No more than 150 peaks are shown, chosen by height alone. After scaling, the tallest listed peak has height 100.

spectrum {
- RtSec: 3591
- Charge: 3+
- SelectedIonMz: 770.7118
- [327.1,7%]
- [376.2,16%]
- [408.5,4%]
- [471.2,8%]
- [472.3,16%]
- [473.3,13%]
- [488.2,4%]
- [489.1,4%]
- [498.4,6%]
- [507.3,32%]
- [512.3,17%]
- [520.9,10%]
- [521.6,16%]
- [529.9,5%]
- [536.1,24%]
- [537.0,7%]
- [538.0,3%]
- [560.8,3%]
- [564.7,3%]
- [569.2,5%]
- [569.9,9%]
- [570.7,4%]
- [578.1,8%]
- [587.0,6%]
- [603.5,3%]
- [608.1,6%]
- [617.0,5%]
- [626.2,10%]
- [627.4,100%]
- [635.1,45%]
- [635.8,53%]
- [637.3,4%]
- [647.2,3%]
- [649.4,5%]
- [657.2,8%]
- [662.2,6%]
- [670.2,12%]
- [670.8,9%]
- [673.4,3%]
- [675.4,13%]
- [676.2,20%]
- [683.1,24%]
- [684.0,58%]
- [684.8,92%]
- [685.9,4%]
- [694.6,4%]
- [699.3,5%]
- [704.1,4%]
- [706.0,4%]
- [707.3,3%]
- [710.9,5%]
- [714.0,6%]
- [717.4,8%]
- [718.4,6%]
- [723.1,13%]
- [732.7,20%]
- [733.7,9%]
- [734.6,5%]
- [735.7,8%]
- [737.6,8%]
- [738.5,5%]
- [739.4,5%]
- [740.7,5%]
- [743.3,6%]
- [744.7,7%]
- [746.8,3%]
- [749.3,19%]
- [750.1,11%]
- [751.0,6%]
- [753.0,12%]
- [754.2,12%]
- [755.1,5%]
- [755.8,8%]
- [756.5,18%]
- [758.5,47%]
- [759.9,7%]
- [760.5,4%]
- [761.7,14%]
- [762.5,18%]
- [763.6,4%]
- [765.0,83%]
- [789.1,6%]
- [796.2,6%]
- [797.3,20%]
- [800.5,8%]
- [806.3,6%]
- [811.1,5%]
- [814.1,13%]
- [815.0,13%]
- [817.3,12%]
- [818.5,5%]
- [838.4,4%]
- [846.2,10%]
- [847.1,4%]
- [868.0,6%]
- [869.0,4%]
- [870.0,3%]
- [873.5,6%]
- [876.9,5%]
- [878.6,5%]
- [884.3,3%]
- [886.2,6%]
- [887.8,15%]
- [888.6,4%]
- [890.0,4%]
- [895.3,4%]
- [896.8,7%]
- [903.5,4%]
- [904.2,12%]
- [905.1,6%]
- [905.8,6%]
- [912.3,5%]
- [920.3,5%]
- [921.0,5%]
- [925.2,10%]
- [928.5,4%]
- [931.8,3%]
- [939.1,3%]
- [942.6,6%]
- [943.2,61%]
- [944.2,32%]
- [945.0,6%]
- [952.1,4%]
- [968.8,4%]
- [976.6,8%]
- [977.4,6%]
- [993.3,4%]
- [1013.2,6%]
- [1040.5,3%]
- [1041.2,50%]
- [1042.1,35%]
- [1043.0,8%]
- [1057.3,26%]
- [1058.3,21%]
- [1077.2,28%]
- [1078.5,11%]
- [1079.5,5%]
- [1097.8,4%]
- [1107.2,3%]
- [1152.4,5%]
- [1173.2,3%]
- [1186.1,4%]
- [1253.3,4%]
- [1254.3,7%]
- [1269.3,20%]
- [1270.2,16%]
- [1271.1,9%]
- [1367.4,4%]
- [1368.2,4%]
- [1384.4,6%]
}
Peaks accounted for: 471.2 (b2) | 472.3 (y5++) | 520.9 (b6++) | 536.1 (y2) | 537.0 (y2 isotope) | 569.9 (b7++) | 626.2 (y8-H2O++) | 627.4 (b8++) | 635.1 (y8++) | 657.2 (b3) | 683.1 (y3) | 684.8 (b9++) | 732.7 (b10++) | 814.1 (b11++) | 817.3 (b4) | 818.5 (b4 isotope) | 846.2 (y4) | 847.1 (y4 isotope) | 886.2 (b5-H2O) | 887.8 (b12++) | 904.2 (b5) | 905.1 (b5 isotope) | 925.2 (y5-H2O) | 943.2 (y5) | 944.2 (y5 isotope) | 1041.2 (b6) | 1042.1 (b6 isotope) | 1057.3 (y6) | 1058.3 (y6 isotope) | 1253.3 (b8) | 1269.3 (y8) | 1270.2 (y8 isotope) | 1367.4 (b9) | 1368.2 (b9 isotope)
Best match: [TMT6plex]-QLWC[Carbamidomethyl]SHPDNPYFC[Carbamidomethyl]K[TMT6plex], very strong
PTMs: a TMT 6/10/11-plex tag on the N-terminus, carbamidomethylation on C4, carbamidomethylation on C13 and a TMT 6/10/11-plex tag on K14 | Chemical formula: C99[13C]8H154N24[15N]2O27S2 | Calculated mass: 2309.1127 Da | Error: +0.4 ppm | Share of listed intensity explained: 41% | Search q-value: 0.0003 | Measured neutral mass: 2309.114 Da | Stretches of unproven order: Q1-L2, C13-K14

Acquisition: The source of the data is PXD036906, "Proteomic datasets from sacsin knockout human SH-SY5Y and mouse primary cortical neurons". The analysed material came from Mus musculus. Enzymatic digestion was performed using trypsin. Fragmentation method: CID. Fragment masses are of low resolution, good to about 0.5 m/z.